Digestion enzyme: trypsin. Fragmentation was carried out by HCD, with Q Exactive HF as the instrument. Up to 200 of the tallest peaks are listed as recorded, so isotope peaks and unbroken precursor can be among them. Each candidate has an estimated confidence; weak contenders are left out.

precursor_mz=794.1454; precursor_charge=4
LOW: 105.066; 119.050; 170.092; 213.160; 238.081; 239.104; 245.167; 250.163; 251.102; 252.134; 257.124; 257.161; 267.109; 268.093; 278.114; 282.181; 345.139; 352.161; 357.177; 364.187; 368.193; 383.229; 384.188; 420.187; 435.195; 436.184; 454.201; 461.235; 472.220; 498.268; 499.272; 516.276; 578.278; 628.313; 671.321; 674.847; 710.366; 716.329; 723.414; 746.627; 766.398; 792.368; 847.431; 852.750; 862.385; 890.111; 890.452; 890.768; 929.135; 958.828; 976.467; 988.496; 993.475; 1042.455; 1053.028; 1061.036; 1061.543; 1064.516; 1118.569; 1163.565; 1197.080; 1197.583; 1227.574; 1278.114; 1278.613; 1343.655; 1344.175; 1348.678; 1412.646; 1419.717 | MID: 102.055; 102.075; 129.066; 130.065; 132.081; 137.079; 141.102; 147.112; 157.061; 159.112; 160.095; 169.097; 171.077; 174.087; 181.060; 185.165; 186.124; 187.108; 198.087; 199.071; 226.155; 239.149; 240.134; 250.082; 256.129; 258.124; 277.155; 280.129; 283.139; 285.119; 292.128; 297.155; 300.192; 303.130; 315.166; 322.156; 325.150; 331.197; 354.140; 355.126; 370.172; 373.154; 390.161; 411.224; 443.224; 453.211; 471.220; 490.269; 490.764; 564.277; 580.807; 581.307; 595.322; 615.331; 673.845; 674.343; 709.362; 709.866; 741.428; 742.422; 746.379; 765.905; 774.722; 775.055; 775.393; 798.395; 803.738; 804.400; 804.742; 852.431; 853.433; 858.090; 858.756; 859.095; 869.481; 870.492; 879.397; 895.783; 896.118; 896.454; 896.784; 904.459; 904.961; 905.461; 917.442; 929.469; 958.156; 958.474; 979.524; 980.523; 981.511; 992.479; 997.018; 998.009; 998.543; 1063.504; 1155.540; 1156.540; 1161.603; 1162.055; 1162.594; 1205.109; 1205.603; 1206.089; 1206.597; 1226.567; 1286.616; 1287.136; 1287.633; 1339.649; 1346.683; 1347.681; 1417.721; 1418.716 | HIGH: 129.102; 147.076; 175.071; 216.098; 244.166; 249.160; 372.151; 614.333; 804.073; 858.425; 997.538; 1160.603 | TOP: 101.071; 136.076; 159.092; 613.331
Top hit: SSQSVLYSSNQK[Carbamidomethyl]NYLAWYQQKPGQSPK
Certainty: 0.90
Explained intensity: 73%
Residues the ladder does not order: S9-Q11, G23-Q24
Peak labels: 101.071 [immonium Q], 102.075 [immonium Q isotope], 129.102 [y1-H2O+], 136.076 [immonium Y], 137.079 [immonium Y isotope], 147.076 [a2+], 147.112 [y1+], 157.061 [b2-H2O+], 159.092 [immonium W], 159.112 [int(SV-CO)], 160.095 [immonium W isotope], 169.097 [int(SV-H2O)], 175.071 [b2+], 185.165 [int(VL-CO)], 187.108 [int(SV)], 198.087 [int(SQ-H2O)], 213.160 [int(VL)], 216.098 [int(SQ)], 226.155 [y2-H2O+], 244.166 [y2+], 245.167 [y2+ isotope], 249.160 [int(LY-CO)], 250.163 [int(LY-CO) isotope], 251.102 [int(YS)], 257.124 [int(QQ)], 257.161 [int(QK)], 258.124 [int(AW)], 277.155 [int(LY)], 278.114 [int(NY)], 282.181 [int(SVL-H2O)], 283.139 [int(PGQ)], 285.119 [b3-H2O+], 292.128 [int(YQ)], 297.155 [int(QSV-H2O)], 300.192 [int(SVL)], 303.130 [b3+], 315.166 [int(QSV)], 331.197 [y3+], 364.187 [int(LYS)], 370.172 [int(PGQS)], 372.151 [b4-H2O+], 373.154 [b4-H2O+ isotope], 390.161 [b4+], 420.187 [int(YQQ)], 471.220 [b5-H2O+], 472.220 [b5-H2O+ isotope], 490.269 [y9-H2O++], 490.764 [y9-NH3++], 498.268 [y5-H2O+], 499.272 [y9++], 516.276 [y5+], 580.807 [y10++], 581.307 [y10++ isotope], 595.322 [y6-H2O+], 613.331 [y6+], 614.333 [y6+ isotope], 673.845 [y11++], 674.343 [y11++ isotope], 674.847 [y11++ 2nd isotope], 709.362 [y12++], 709.866 [y12++ isotope], 710.366 [y12++ 2nd isotope], 723.414 [y7-H2O+], 741.428 [y7+], 765.905 [y13++], 774.722 [y19+++], 775.055 [y19+++ isotope], 775.393 [y19+++ 2nd isotope], 803.738 [y20+++], 804.073 [y20+++ isotope], 804.400 [y20+++ 2nd isotope], 804.742 [y20+++ 3rd isotope], 847.431 [y14++], 858.090 [y21+++], 858.425 [y21+++ isotope], 858.756 [y21+++ 2nd isotope], 859.095 [y21+++ 3rd isotope], 869.481 [y8+], 895.783 [y22+++], 896.118 [y22+++ isotope], 896.454 [y22+++ 2nd isotope], 896.784 [y22+++ 3rd isotope], 904.459 [y15++], 904.961 [y15++ isotope], 905.461 [y15++ 2nd isotope], 979.524 [y9-H2O+], 980.523 [y9-NH3+], 988.496 [y16-NH3++], 997.018 [y16++], 997.538 [y9+], 998.543 [y9+ isotope], 1160.603 [y10+], 1161.603 [y10+ isotope], 1205.109 [y20++], 1205.603 [y20++ isotope], 1278.114 [y21-NH3++], 1278.613 [y21-NH3++ isotope], 1346.683 [y11+], 1347.681 [y11+ isotope], 1348.678 [y11+ 2nd isotope], 1417.721 [y12+], 1418.716 [y12+ isotope], 1419.717 [y12+ 2nd isotope]